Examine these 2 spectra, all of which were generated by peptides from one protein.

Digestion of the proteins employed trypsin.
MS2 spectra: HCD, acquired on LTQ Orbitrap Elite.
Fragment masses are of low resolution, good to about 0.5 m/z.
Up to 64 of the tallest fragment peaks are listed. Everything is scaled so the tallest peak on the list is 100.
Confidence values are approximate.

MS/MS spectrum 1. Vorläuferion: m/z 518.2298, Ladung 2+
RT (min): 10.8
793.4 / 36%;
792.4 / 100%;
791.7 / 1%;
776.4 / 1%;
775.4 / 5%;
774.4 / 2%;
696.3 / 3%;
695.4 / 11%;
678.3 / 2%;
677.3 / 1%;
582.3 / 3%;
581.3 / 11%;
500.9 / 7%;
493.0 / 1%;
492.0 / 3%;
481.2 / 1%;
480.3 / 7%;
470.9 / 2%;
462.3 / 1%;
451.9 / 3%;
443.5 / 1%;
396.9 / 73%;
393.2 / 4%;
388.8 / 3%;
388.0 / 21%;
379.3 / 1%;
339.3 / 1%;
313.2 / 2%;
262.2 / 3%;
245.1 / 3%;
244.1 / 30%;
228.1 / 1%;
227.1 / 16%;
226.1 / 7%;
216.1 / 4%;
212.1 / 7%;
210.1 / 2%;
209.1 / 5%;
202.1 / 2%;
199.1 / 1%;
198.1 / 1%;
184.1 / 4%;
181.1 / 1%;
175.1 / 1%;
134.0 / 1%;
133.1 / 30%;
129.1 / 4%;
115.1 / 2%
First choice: DQPNTSMSR
Confidence: very strong, 99%
Interpreted peaks: y1 = 175.1 | a2 = 216.1 | b2-18 = 226.1 | b2-17 = 227.1 | b2 = 244.1 | y2 = 262.2 | a3 = 313.2 | y7-18^2 = 388.0 | y3 = 393.2 | y7^2 = 396.9 | y4 = 480.3 | y4+i = 481.2 | y5 = 581.3 | y5+i = 582.3 | y6-17 = 678.3 | y6 = 695.4 | y6+i = 696.3 | y7-17 = 775.4 | y7-17+i = 776.4 | y7 = 792.4 | y7+i = 793.4

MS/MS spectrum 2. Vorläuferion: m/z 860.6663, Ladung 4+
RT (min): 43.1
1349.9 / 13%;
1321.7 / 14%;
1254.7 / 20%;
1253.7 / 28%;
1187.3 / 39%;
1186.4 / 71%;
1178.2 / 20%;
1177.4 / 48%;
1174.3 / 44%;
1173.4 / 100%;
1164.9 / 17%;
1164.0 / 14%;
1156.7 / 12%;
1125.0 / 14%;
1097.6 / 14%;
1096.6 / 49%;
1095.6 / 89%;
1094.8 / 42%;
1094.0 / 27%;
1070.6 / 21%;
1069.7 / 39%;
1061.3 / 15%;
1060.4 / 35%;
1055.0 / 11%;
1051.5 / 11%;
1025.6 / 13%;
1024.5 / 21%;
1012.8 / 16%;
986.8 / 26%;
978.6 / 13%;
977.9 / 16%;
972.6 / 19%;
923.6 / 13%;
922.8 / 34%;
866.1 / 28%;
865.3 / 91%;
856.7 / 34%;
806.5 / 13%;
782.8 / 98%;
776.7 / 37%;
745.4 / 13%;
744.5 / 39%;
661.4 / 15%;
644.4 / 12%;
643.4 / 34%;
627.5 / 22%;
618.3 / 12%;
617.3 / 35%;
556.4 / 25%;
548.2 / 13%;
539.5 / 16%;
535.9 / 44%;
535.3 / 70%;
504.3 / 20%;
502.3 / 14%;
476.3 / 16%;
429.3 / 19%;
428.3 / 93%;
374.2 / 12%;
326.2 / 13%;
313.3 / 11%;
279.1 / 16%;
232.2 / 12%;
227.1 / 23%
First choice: YDANKPATYAPEFQDPSKYPSPLDTSQPVGR
Confidence: very strong, 99%
Interpreted peaks: y2 = 232.2 | b2 = 279.1 | y3-18 = 313.3 | y4 = 428.3 | y4+i = 429.3 | y10^2 = 535.3 | y5 = 556.4 | y12^2 = 627.5 | y6 = 643.4 | y6+i = 644.4 | b12^2 or a6 = 661.4 | y7 = 744.5 | y7+i = 745.4 | y21^3 = 782.8 | y16^2 = 865.3 | y17^2 = 922.8 | y9 = 972.6 | y18^2 = 986.8 | b18^2 = 1012.8 | b9 = 1024.5 | b9+i = 1025.6 | y19^2 = 1060.4 | y10 = 1069.7 | y10+i = 1070.6 | b19^2 = 1094.0 | b10 = 1095.6 | b10+i = 1096.6 | y20^2 = 1125.0 | y11 = 1156.7 | y21^2 = 1173.4 | b21^2 = 1186.4 | y12 = 1253.7 | y12+i = 1254.7 | b12 = 1321.7

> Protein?
Endoglucanase F (celCCF, P37698, Ruminiclostridium cellulolyticum).

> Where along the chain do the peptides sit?
DQPNTSMSR (123-131), YDANKPATYAPEFQDPSKYPSPLDTSQPVGR (132-162).

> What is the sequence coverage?
6% (40 of 722 residues).